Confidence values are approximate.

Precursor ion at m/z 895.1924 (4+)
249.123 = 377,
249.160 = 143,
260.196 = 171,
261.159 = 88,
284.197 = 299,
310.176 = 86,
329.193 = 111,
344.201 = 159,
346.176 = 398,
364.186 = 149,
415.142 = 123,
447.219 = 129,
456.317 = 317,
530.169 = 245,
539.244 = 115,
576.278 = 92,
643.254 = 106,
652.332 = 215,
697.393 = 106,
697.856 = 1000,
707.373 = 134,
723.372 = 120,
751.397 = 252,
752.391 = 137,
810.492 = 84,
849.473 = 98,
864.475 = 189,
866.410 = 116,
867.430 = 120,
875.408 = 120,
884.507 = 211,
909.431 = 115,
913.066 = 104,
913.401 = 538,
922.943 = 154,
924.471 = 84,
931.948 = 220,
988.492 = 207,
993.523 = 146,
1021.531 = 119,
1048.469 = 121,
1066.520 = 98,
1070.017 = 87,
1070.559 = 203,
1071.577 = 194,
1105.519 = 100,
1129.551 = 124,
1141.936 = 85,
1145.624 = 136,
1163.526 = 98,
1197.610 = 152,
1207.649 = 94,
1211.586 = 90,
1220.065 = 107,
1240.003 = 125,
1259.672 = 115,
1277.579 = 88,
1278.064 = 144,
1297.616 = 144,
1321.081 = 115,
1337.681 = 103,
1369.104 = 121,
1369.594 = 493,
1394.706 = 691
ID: KLDTAYDELGNSGHFTLIYNQGFEIVLNDYK
Confidence in the match: 90%
Lower-ranked matches: n/a
Bond coverage: 12 of 30 | Protein: Dipeptidyl peptidase 1 (Ctsc, P97821) | Position in protein: 70-100 | Measured neutral mass: 3576.740 Da
Peak labels: 310.176 [y2], 539.244 [y4], 652.332 [y5], 751.397 [y6], 864.475 [y7], 866.410 [b16-H2O 2+], 875.408 [b16 2+], 922.943 [b17-H2O 2+], 924.471 [y24 3+], 931.948 [b17 2+], 988.492 [b18 2+], 993.523 [y8], 1070.017 [b19 2+], 1197.610 [y10]

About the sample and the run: The biological material was derived from Mus musculus. enzyme=trypsin. Tandem mass spectra were obtained on Orbitrap Exploris 480 by means of HCD fragmentation.